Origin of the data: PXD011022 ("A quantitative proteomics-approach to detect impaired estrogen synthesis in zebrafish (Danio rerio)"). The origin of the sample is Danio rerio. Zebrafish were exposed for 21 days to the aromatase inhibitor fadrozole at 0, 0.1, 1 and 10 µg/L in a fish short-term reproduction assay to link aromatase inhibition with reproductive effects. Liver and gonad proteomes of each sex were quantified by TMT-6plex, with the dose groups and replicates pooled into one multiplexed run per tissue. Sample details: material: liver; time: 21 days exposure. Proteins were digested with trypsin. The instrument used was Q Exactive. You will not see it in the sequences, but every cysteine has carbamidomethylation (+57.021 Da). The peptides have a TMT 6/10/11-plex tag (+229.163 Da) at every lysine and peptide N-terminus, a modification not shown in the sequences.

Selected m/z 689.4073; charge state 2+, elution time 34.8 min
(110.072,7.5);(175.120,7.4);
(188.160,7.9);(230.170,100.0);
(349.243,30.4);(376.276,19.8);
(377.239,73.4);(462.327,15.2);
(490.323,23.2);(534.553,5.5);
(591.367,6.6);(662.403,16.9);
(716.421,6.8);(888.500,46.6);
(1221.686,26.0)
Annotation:
y1 376.28
y3 591.37
y4 662.40
y6 888.50
b1 377.24
b2 490.32
b4 716.42
a1 349.24
a2 462.33
intact tag 230.17
Interpretation: FLPEASQK
Match confidence: 99%
PTMs: only the fixed ones | Calculated monoisotopic mass: 1376.8069 Da | Intensity explained: 86% | Cleavages seen: 5 of 7 | Precursor neutral mass: 1376.800 Da | Cleavage: one end was not made by the enzyme